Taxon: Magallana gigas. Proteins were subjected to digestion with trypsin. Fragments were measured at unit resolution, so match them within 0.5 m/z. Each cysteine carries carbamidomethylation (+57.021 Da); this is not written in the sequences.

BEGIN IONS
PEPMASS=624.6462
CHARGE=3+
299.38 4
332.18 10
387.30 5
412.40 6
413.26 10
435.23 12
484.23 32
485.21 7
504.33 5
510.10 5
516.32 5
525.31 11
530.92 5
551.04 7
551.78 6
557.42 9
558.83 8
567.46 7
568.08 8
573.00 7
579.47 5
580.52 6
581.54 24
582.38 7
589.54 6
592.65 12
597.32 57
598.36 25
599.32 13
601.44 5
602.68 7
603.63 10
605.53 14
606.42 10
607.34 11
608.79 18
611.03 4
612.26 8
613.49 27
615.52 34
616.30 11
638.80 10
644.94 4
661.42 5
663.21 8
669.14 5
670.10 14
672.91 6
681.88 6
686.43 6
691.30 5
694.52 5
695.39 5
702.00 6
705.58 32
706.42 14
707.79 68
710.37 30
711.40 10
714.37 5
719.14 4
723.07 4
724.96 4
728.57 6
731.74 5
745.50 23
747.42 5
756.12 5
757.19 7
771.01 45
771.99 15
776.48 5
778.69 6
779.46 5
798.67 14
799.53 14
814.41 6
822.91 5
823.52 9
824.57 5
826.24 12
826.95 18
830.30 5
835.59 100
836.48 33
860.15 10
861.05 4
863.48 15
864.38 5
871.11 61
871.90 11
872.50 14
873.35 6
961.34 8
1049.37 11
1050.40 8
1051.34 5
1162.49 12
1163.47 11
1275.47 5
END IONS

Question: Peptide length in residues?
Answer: 16 residues in total.

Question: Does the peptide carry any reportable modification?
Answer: No modification to report.

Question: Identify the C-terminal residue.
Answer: K (lysine).

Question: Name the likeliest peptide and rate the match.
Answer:
1. MAEMAEKEELILAHEK [99%]

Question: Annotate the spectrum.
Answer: y14^2 (835.59) | y15^2 (871.11) | y5 (597.32) | y13^2 (771.01) | y4 (484.23) | y12^2 (705.58) | y6 (710.37) | y5+i (598.36) | b15^2 (863.48) | y10^2 (605.53) | y11^2 (670.10) | b10 (1162.49) | a4 (435.23) | b9^2 (525.31) | b9 (1049.37) | y3 (413.26) | y6+i (711.40) | b3 (332.18) | y14^3 (557.42) | y7 (823.52) | b6 (663.21) | b9+i (1050.40) | y4+i (485.21) | b11 (1275.47) | y7+i (824.57)